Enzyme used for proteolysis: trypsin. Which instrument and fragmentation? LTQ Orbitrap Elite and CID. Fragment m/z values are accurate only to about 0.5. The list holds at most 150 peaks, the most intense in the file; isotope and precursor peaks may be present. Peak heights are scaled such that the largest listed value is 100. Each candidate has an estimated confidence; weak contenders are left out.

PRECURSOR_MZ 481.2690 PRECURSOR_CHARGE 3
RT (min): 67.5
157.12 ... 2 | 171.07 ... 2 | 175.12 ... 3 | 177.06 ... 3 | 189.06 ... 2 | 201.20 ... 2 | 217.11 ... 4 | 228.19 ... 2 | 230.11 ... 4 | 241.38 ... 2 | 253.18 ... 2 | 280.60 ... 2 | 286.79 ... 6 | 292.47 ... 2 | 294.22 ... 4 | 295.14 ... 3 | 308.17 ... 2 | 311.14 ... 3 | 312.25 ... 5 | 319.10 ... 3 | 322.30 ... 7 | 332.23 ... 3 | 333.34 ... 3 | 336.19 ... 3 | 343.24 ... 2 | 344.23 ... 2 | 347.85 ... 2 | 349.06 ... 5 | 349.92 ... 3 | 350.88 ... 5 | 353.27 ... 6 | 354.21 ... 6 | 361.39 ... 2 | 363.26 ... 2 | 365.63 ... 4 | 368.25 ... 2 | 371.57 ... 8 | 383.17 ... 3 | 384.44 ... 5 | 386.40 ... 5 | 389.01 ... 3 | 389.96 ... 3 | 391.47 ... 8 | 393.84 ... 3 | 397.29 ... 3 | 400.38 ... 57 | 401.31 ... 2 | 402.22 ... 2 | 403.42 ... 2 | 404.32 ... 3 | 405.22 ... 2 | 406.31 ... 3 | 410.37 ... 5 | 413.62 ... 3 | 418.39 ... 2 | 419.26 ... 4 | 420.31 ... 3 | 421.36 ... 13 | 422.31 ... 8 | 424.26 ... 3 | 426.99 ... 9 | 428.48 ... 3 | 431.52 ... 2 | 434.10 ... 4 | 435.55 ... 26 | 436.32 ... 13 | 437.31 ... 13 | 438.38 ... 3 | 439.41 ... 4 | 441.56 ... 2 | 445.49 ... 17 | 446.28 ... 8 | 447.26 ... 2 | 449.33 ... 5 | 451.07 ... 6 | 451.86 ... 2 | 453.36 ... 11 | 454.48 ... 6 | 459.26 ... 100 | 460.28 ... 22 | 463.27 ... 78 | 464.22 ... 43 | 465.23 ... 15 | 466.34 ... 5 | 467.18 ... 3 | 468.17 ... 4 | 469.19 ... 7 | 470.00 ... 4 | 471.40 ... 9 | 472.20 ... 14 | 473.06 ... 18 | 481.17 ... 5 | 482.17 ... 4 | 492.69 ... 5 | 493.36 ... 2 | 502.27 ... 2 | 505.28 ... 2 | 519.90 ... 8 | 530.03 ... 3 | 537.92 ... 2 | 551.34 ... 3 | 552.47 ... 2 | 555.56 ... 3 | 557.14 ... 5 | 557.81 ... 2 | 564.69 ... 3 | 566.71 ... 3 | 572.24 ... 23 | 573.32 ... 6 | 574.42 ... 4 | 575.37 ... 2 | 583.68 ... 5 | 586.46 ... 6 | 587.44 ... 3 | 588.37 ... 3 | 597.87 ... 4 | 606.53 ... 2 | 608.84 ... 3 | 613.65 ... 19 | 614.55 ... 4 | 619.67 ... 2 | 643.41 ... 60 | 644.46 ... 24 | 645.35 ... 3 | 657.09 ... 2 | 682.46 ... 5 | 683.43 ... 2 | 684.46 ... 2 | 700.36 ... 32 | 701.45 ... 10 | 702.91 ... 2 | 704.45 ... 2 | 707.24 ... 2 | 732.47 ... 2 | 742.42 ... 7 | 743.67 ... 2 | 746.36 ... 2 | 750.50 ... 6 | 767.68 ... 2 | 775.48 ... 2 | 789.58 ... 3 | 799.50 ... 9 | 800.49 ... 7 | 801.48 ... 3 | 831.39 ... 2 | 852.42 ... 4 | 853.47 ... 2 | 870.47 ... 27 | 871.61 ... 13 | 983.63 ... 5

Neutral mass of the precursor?
It is 1440.785 Da, since (m/z − 1.00728) × 3 gives that value.

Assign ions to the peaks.
217.11: b2 | 371.57: y8(2+) | 391.47: b7-H2O(2+) | 400.38: b7(2+) | 426.99: b8-H2O(2+) | 435.55: b8(2+) | 459.26: y5 or b4 | 572.24: y6 | 573.32: y6 M+1 | 613.65: y12(2+) | 643.41: y7 | 644.46: y7 M+1 | 700.36: b6 | 701.45: b6 M+1 | 742.42: y8 | 799.50: b7 | 870.47: b8 | 871.61: b8 M+1

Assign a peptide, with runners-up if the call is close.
{"DTLEQLVAIPSAGK": "very strong"}